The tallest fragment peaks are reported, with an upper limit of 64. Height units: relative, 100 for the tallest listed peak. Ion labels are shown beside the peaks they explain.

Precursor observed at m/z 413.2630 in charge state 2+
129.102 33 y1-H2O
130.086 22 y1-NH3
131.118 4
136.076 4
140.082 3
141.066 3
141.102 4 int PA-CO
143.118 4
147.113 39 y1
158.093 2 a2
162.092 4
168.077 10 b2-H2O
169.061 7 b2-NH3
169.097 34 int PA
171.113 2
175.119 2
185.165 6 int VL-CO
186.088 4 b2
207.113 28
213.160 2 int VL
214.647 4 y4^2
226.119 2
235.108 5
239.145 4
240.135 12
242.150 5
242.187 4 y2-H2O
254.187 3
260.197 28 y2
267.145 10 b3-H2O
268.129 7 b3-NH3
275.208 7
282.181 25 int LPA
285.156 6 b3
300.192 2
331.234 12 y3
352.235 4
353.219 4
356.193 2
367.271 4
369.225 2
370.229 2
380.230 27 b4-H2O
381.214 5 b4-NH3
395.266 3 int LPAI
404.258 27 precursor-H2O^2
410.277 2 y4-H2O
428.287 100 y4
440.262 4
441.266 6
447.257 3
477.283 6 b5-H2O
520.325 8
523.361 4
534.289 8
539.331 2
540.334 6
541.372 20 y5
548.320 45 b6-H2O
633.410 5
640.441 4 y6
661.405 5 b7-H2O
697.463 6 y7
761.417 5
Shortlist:
- QGVLPAIK, probability 99%
Modified residues: none | Precursor error: -0.7 ppm | Intensity explained: 76% | Stretches of unproven order: none

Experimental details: The study's record names Sulfurospirillum multivorans and Sulfurospirillum cavolei NBRC 109482. Enzymatic digestion was performed using trypsin. For these measurements the instrument was Orbitrap Fusion and fragmentation was done by HCD.